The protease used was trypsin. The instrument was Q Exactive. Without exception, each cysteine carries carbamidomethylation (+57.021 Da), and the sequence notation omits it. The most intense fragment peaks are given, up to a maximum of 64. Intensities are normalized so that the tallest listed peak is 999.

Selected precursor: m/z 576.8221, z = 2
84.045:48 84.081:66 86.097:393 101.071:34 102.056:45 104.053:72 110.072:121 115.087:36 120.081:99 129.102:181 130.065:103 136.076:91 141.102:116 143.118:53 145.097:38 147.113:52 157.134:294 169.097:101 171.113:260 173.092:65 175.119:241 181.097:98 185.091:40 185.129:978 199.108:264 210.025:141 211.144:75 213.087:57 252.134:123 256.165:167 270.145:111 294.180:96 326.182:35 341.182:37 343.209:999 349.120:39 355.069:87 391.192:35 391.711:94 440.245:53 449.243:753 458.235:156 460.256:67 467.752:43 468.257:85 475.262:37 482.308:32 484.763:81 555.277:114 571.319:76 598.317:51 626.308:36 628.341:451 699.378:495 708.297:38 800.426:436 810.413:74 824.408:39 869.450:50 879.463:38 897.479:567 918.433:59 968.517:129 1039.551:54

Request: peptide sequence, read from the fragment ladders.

The neutral mass is 1151.630 Da for the 2+ precursor at m/z 576.8221.

Reading from the C-terminal end, the y series starts at water plus a proton (19.018):
y1 175.119: +156.101 = R
y3 343.209: +168.090 = possibly A + P
y4 458.235: +115.026 = D
y5 571.319: +113.084 = L/I
y6 628.341: +57.022 = G
y7 699.378: +71.037 = A
y8 800.426: +101.048 = T
y9 897.479: +97.053 = P
y10 968.517: +71.038 = A
y11 1039.551: +71.034 = A
What remains between the final y ion and the whole peptide (MH+)? 113.09 = L/I

Reading from the N-terminal end, the b series starts at a proton (1.007):
b2 185.129: +184.122 = possibly A + L/I
b3 256.165: +71.036 = A

Reading, N- to C-terminus: LAAPTAGLD<gap 168.090>R (unresolved stretches are given as masses). Leu and Ile weigh the same, so both are written L.

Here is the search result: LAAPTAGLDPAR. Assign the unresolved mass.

PA accounts for the 168.090 gap (calc. 168.090).
Whole peptide: calculated 1151.630 Da, measured 1151.630.

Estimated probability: 99%
What each peak is: y3 = 343.209; b2 = 185.129; y9++ = 449.243; y9 = 897.479; y7 = 699.378; y6 = 628.341; y8 = 800.426; imm. L/I = 86.097; a2 = 157.134; PT internal = 199.108; GL internal = 171.113; y1 = 175.119; b3 = 256.165; y4 = 458.235; y10 = 968.517; APT-H2O internal = 252.134; AP-CO internal = 141.102; PTAGLD internal = 555.277; APT internal = 270.145; AP internal = 169.097; PT-H2O internal = 181.097; y8-H2O++ = 391.711; y10++ = 484.763; y5 = 571.319; TA internal = 173.092; DP internal = 213.087; y11 = 1039.551; GL-CO internal = 143.118; DP-CO internal = 185.091; TA-CO internal = 145.097; y9-H2O = 879.463; AAPT internal = 341.182; y3-NH3 = 326.182